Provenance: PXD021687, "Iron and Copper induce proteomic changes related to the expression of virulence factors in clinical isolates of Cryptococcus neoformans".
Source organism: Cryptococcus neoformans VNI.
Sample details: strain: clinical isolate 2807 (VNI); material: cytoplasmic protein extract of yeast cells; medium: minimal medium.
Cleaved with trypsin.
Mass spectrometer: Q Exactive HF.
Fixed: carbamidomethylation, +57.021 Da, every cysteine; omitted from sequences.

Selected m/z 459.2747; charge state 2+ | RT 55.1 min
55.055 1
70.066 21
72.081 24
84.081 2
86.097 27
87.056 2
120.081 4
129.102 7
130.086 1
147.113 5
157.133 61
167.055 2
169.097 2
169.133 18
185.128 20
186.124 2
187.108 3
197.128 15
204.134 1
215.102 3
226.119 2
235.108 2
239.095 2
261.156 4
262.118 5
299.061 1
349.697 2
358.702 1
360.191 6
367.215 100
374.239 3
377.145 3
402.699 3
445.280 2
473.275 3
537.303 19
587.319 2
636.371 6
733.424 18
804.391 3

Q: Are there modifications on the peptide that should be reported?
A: The answer is no.

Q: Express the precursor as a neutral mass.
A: The expression (m/z − 1.00728) × 2 evaluates to 916.535 Da.

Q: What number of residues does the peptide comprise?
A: It has 8 residues.

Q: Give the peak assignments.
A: 367.215 (y6++); 157.133 (a2+); 86.097 (imm(L/I)); 72.081 (imm(V)); 70.066 (imm(P)); 185.128 (b2+); 537.303 (y4+); 733.424 (y6+); 169.133 (int PV-CO); 197.128 (int PV); 129.102 (y1-H2O+); 360.191 (int PVY); 636.371 (y5+); 147.113 (y1+); 261.156 (y2+); 374.239 (y3+); 473.275 (int IPVY); 84.081 (imm(K-NH3)); 87.056 (imm(N)); 587.319 (int PVYLN); 130.086 (y1-NH3+); 358.702 (y6-NH3++)

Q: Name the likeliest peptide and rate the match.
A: AIPVYLNK
Conf.: almost certain, 99%
Also possible: none close